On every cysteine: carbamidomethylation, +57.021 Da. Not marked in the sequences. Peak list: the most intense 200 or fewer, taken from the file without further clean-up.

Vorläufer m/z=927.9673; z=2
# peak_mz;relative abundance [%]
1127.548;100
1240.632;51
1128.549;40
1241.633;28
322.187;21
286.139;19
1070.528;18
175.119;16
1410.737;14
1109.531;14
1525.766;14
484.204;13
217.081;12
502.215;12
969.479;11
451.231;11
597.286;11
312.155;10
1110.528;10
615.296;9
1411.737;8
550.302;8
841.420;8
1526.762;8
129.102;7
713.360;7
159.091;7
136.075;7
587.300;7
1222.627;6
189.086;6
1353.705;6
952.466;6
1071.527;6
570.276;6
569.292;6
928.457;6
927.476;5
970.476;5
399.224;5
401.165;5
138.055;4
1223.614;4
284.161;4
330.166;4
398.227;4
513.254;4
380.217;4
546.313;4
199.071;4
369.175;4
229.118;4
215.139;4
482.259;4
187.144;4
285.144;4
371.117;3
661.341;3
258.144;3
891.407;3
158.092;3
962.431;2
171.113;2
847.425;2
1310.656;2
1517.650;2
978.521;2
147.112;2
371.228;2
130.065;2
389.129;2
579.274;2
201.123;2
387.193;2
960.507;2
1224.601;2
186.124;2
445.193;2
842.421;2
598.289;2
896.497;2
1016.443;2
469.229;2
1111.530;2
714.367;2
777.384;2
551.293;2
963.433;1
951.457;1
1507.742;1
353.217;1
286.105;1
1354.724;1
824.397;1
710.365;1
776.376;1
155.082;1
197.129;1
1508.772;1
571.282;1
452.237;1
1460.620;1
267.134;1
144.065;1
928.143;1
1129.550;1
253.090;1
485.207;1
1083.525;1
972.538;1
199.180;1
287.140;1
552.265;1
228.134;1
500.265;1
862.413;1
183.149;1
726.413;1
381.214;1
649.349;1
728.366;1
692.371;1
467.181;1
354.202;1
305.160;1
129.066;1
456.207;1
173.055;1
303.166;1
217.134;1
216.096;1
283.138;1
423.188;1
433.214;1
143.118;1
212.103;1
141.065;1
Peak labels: 175.119 y1 +R, 322.187 y2 +F, 451.231 y3 +E, 550.302 y4 +V, 713.360 y5 +Y, 841.420 y6 +Q, 969.479 y7 +Q, 1070.528 y8 +T, 1127.548 y9 +G, 1240.632 y10 +L, 1353.705 y11 +L, 1410.737 y12 +G, 1525.766 y13 +D, 217.081 b2 +DT, 330.166 b3 +I, 445.193 b4 +D, 502.215 b5 +G, 615.296 b6 +L, 158.092 y1-NH3, 305.160 y2-NH3, 824.397 y6-NH3, 1109.531 y9-H2O, 1222.627 y10-H2O, 1223.614 y10-NH3, 1507.742 y13-H2O, 199.071 b2-H2O, 312.155 b3-H2O, 484.204 b5-H2O, 597.286 b6-H2O, 710.365 b7-H2O, 189.086 a2, 587.300 a6, 143.118 internal GL-CO, 171.113 internal GL, 173.055 internal DG, 187.144 internal TI-CO, 197.129 internal TI-H2O, 201.123 internal ID-CO, 215.139 internal TI, 229.118 internal ID, 286.139 internal IDG, 399.224 internal IDGL, 136.075 Imm-Y, 287.140 internal IDG M+1, 452.237 y3 M+1, 485.207 b5-H2O M+1, 598.289 b6-H2O M+1, 714.367 y5 M+1, 842.421 y6 M+1, 970.476 y7 M+1, 1071.527 y8 M+1, 1110.528 y9-H2O M+1, 1111.530 y9-H2O M+2, 1128.549 y9 M+1, 1129.550 y9 M+2, 1241.633 y10 M+1, 1411.737 y12 M+1, 1526.762 y13 M+1
Call: DTIDGLLGTQQYVEFR
Assignment confidence: very high
PTMs: none
Molecular formula: C82H127N21O28
Monoisotopic mass: 1853.9159 Da
Error: +2.2 ppm
Explained intensity: 76%
Bond coverage: 14 of 15
From protein: Uncharacterized protein (DPMN_045243, A0A9D4D5V9)
Residues: 67-82
Stretches of unproven order: D1-T2

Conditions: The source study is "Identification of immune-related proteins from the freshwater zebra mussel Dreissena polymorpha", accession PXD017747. Sampled organism(s): Dreissena polymorpha. The sample was digested using trypsin. The spectra were recorded on Q Exactive HF.